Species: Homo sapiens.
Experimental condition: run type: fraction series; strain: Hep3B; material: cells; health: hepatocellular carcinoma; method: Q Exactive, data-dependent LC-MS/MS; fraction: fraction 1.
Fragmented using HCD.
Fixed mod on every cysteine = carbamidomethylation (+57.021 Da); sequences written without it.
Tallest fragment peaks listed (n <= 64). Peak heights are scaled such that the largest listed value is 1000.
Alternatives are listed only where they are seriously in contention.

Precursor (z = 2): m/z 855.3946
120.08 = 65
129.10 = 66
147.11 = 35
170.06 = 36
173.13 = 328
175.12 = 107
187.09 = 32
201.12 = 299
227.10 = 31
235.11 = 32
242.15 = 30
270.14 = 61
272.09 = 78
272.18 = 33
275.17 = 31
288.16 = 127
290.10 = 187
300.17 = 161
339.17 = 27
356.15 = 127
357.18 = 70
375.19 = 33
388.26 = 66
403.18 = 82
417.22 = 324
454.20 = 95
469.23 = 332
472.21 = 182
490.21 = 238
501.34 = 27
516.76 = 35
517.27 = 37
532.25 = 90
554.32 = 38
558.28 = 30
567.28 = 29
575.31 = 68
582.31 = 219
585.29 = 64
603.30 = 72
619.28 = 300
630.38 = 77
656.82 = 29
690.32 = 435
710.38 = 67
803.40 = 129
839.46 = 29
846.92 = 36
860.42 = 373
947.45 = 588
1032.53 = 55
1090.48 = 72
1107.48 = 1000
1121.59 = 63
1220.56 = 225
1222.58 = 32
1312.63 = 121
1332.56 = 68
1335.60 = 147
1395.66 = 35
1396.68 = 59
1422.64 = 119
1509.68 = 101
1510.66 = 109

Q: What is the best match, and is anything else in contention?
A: SLSSDICSGLASDGGGAR (99%)

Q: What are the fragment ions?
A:
173.13  a2
175.12  y1
201.12  b2
242.15  int GLA
270.14  b3-H2O
272.09  int SSD-H2O
288.16  b3
290.10  int SSD
357.18  b4-H2O
375.19  b4
403.18  int LSSD
417.22  y5
472.21  b5-H2O
490.21  b5
532.25  y6
585.29  b6-H2O
603.30  b6
619.28  y7
690.32  y8
803.40  y9
860.42  y10
947.45  y11
1107.48  y12
1220.56  y13
1335.60  y14
1422.64  y15

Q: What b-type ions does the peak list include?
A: b2, b3, b4, b5 and b6.